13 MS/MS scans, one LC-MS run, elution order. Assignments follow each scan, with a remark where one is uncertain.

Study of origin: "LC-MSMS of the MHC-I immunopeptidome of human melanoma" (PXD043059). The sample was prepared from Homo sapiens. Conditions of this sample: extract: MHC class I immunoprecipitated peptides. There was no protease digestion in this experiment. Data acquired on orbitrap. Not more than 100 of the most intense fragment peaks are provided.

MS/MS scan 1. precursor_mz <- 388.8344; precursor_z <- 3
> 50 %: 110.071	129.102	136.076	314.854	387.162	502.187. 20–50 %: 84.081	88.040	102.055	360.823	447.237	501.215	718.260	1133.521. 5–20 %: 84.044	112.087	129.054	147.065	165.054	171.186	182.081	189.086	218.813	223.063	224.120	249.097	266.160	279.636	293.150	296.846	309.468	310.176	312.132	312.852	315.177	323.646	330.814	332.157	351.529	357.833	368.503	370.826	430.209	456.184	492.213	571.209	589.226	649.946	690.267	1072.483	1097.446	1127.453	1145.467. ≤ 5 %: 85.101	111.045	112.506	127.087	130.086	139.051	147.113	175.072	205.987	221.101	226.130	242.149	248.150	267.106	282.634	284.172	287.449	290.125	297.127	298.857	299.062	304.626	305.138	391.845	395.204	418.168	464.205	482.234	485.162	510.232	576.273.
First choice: no reliable match

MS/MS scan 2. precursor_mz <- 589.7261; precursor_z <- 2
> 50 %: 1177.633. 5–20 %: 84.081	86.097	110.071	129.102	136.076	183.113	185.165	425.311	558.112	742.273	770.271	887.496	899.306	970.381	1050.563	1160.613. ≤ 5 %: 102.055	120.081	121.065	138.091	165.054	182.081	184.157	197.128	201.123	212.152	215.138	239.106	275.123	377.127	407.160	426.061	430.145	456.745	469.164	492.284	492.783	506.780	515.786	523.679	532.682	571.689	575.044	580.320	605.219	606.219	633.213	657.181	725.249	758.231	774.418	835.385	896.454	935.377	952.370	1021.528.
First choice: no peptide assigned

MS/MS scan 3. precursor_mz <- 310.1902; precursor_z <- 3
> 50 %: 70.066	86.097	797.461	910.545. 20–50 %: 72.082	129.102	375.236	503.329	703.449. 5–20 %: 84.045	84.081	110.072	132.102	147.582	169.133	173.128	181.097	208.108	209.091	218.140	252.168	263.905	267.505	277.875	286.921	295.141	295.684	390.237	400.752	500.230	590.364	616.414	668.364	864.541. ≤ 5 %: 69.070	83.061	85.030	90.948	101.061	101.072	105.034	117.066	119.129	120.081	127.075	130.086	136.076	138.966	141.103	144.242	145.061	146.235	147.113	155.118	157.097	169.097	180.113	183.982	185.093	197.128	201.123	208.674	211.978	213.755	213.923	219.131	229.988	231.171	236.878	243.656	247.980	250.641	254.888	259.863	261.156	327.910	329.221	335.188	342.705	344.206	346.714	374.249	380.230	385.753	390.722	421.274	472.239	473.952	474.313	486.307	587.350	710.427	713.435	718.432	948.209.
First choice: QPSLKRSL
Reliability: confident
Close rivals: none
PTMs: none; Source protein: 26S proteasome non-ATPase regulatory subunit 3 (PSMD3, O43242)
Peak labels: 797.461 = b7 | 86.097 = imm(L/I) | 70.066 = imm(P) | 703.449 = y6 | 503.329 = y4 | 375.236 = y3 | 84.045 = imm(Q-NH3) | 84.081 = imm(K-NH3) | 295.141 = b3-H2O | 132.102 = y1 | 208.108 = b2-H2O | 400.752 = y7 2+ | 209.091 = b2-NH3 | 267.505 = y7 3+ | 252.168 = y4 2+ | 616.414 = y5 | 185.093 = int PS | 157.097 = int PS-CO | 486.307 = y4-NH3 | 101.072 = a1 | 710.427 = b6 | 201.123 = y2-H2O | 390.722 = b7-NH3 2+ | 243.656 = y4-NH3 2+ | 346.714 = b6-H2O 2+ | 219.131 = y2

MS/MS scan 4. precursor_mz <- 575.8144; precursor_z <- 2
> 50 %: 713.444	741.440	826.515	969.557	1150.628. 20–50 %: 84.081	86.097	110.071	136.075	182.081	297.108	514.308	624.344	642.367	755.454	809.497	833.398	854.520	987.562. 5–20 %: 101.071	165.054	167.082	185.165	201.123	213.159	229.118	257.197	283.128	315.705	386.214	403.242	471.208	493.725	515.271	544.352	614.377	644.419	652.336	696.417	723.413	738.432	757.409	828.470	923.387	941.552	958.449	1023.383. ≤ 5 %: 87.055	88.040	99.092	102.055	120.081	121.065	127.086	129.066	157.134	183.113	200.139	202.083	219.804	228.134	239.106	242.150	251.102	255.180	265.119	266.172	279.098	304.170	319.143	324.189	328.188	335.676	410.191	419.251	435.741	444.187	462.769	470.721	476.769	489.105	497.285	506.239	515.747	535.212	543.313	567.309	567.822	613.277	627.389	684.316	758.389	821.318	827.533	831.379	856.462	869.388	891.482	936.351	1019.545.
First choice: RTQKQVLDY
Reliability: leaning
Close rivals: RTQKQLVDY (doubtful)
Peak labels, assuming the first: 1150.628 = p | 713.444 = a6 | 741.440 = b6 | 642.367 = b5 | 854.520 = b7 | 182.081 = y1 | 86.097 = imm(L/I) | 136.075 = imm(Y) | 297.108 = y2 | 514.308 = b4 | 84.081 = imm(K-NH3) | 386.214 = b3 | 101.071 = imm(Q) | 614.377 = a5 | 328.188 = int VLD | 279.098 = y2-H2O | 88.040 = imm(D) | 419.251 = b7-NH3 2+ | 476.769 = b8-NH3 2+ | 410.191 = y3 | 497.285 = b4-NH3

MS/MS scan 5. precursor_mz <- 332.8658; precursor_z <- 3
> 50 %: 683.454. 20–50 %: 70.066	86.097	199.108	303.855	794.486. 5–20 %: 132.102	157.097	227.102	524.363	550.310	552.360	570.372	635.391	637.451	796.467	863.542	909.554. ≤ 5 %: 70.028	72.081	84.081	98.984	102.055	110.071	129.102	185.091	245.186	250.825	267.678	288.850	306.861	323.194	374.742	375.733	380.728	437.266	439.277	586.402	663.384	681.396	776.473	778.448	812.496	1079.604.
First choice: SPEPGRKIL
Reliability: confident
Close rivals: none
PTMs: none; Source protein: Putative phosphoserine phosphatase-like protein (PSPHP1, O15172)
Peak labels: 683.454 = y6 | 70.066 = imm(P) | 86.097 = imm(L/I) | 199.108 = int PE-CO | 303.855 = y8 3+ | 794.486 = y7-H2O | 227.102 = int PE | 157.097 = a2 | 552.360 = int PGRKI | 132.102 = y1 | 909.554 = y8 | 185.091 = b2 | 586.402 = y5 | 439.277 = int PGRK | 812.496 = y7 | 102.055 = imm(E) | 84.081 = imm(K-NH3) | 245.186 = y2

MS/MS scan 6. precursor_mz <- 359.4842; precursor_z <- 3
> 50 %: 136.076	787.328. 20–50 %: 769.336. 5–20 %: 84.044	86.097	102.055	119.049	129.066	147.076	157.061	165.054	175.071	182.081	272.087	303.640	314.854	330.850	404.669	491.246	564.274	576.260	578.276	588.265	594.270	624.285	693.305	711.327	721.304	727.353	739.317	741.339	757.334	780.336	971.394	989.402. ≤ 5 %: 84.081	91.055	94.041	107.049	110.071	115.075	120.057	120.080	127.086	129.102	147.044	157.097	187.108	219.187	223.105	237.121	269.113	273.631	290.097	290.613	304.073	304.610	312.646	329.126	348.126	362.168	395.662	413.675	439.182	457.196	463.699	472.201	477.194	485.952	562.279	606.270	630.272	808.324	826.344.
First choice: CFQLNDSSY
Reliability: leaning
Close rivals: none
Peak labels: 136.076 = imm(Y) | 86.097 = imm(L/I) | 693.305 = a6 | 780.336 = a7 | 182.081 = y1 | 721.304 = b6 | 588.265 = b5-H2O | 578.276 = a5 | 84.044 = imm(Q-NH3) | 272.087 = int DSS-H2O | 606.270 = b5 | 269.113 = y2 | 120.080 = imm(F) | 290.097 = int DSS | 826.344 = y7 | 808.324 = b7

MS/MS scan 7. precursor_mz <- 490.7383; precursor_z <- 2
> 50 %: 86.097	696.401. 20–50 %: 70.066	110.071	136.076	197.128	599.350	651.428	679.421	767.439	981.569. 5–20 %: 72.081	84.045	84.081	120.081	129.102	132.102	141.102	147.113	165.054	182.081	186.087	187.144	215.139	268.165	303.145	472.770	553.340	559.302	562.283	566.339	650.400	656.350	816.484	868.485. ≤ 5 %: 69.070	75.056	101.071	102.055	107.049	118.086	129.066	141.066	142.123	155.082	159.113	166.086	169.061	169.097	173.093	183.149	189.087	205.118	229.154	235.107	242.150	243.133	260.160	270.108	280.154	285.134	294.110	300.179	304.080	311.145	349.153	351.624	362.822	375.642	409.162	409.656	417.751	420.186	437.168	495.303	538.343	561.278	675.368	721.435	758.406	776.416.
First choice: GQYASDVQL
Reliability: leaning
Close rivals: none
Peak labels: 86.097 = imm(L/I) | 136.076 = imm(Y) | 72.081 = imm(V) | 186.087 = b2 | 84.045 = imm(Q-NH3) | 132.102 = y1 | 101.071 = imm(Q) | 169.061 = b2-NH3 | 243.133 = y2-NH3 | 242.150 = y2-H2O | 349.153 = b3 | 260.160 = y2 | 420.186 = b4

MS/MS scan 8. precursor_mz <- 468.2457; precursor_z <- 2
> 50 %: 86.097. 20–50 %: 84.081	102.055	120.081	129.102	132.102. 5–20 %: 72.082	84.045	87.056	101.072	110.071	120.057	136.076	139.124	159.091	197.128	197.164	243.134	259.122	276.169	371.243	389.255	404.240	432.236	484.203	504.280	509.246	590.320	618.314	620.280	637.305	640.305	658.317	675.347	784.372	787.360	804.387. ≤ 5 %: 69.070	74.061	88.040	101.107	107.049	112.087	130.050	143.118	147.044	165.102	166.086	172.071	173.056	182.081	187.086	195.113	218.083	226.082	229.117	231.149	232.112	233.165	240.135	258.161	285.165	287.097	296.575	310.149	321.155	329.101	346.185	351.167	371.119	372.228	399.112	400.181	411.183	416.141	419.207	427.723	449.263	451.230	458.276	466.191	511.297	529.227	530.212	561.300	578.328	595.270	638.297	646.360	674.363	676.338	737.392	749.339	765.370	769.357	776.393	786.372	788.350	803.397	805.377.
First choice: KFLDGNEL
Reliability: fairly confident
Close rivals: none
PTMs: none; Source protein: Chloride intracellular channel protein 1 (CLIC1, O00299)
Peak labels: 86.097 = imm(L/I) | 120.081 = imm(F) | 132.102 = y1 | 84.081 = imm(K-NH3) | 102.055 = imm(E) | 84.045 = imm(E-H2O) | 243.134 = y2-H2O | 658.317 = b6-NH3 | 389.255 = b3 | 504.280 = b4 | 675.347 = b6 | 804.387 = b7 | 87.056 = imm(N) | 787.360 = b7-NH3 | 276.169 = b2 | 371.243 = b3-H2O | 776.393 = a7 | 786.372 = b7-H2O | 561.300 = b5 | 101.107 = a1 | 287.097 = int DGN | 172.071 = int GN | 416.141 = int DGNE | 88.040 = imm(D) | 173.056 = int DG | 530.212 = y5-NH3 | 400.181 = int LDGN | 529.227 = y5-H2O | 258.161 = b2-H2O | 229.117 = int LD | 372.228 = b3-NH3
Further peaks fit a co-eluting peptide: RQFWFQGNRY (3+, m/z 467.90): 182.081 = y1 | 285.165 = b2 | 432.236 = b3 | 509.246 = y4 | 618.314 = b4 | 637.305 = y5 | 784.372 = y6

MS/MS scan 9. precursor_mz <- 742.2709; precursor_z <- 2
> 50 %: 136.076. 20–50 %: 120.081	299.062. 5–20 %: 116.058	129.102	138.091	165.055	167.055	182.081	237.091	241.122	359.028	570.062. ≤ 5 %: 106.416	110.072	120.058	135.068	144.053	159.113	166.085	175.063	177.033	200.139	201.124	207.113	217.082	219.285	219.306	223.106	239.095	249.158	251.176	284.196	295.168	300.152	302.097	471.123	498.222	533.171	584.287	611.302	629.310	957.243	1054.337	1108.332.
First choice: none found

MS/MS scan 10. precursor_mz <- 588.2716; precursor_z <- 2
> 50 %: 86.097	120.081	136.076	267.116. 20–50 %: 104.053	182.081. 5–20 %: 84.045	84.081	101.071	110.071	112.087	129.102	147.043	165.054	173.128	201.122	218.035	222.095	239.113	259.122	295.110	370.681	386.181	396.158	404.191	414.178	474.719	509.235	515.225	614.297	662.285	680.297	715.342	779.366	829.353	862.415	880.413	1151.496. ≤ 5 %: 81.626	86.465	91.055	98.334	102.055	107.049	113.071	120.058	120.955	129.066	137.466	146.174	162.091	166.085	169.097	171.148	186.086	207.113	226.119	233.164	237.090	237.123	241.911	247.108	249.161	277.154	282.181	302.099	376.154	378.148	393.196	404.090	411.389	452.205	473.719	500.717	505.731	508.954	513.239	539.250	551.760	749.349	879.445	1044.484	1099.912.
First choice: unassigned

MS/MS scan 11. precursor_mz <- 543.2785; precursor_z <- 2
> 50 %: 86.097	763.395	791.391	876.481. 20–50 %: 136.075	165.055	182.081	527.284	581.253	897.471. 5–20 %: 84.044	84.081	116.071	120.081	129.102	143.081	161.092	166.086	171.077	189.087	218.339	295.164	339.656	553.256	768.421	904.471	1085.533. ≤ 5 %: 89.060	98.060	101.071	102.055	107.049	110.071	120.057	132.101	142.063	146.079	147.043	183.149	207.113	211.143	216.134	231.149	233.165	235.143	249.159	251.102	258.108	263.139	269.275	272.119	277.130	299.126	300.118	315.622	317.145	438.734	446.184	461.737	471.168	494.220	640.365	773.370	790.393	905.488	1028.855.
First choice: TSDPYVKIY
Reliability: doubtful
Close rivals: none
Peak labels: 763.395 = a7 | 86.097 = imm(L/I) | 791.391 = b7 | 876.481 = a8 | 182.081 = y1 | 136.075 = imm(Y) | 897.471 = y7 | 904.471 = b8 | 295.164 = y2 | 84.081 = imm(K-NH3) | 161.092 = a2 | 189.087 = b2 | 171.077 = b2-H2O | 235.143 = int YV-CO | 300.118 = int SDP | 263.139 = int YV

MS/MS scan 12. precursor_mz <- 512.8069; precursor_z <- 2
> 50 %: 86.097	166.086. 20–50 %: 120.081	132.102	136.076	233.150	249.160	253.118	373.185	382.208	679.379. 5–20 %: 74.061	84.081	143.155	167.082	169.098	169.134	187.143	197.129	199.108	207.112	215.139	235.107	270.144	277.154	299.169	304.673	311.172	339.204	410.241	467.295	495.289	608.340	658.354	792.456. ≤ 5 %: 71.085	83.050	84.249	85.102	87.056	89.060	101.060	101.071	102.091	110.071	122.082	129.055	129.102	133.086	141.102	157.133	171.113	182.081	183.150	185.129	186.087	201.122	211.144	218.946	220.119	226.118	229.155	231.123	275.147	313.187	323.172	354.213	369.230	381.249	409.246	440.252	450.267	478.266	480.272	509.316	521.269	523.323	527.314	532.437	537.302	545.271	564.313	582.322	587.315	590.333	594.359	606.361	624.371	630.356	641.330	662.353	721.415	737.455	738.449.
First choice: APTPIQALTL
Reliability: confident
Close rivals: none
PTMs: none; Source protein: ATP-dependent RNA helicase DDX24 (DDX24, Q9GZR7)
Peak labels: 86.097 = imm(L/I) | 233.150 = y2 | 132.102 = y1 | 679.379 = b7 | 74.061 = imm(T) | 410.241 = int PIQA | 339.204 = int PIQ | 608.340 = b6 | 169.098 = b2 | 215.139 = y2-H2O | 792.456 = b8 | 270.144 = b3 | 141.102 = a2 | 737.455 = y7-H2O | 523.323 = int PIQAL | 313.187 = int IQA | 537.302 = int PTPIQ | 590.333 = b6-H2O | 409.246 = int PTPI | 662.353 = b7-NH3 | 101.071 = imm(Q) | 738.449 = y7-NH3 | 440.252 = int TPIQ | 624.371 = int PIQALT | 527.314 = y5-H2O

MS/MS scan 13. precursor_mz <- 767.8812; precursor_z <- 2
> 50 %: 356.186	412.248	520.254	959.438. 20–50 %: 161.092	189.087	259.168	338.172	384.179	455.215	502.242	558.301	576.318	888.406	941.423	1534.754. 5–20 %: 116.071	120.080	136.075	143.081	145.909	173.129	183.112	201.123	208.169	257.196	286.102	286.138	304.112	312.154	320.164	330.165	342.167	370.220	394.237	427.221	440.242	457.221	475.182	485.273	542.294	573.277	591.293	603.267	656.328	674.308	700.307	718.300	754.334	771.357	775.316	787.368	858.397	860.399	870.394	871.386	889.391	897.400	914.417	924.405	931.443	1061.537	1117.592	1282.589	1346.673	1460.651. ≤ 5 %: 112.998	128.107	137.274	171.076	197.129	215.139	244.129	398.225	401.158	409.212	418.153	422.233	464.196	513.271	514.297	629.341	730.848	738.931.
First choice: unidentified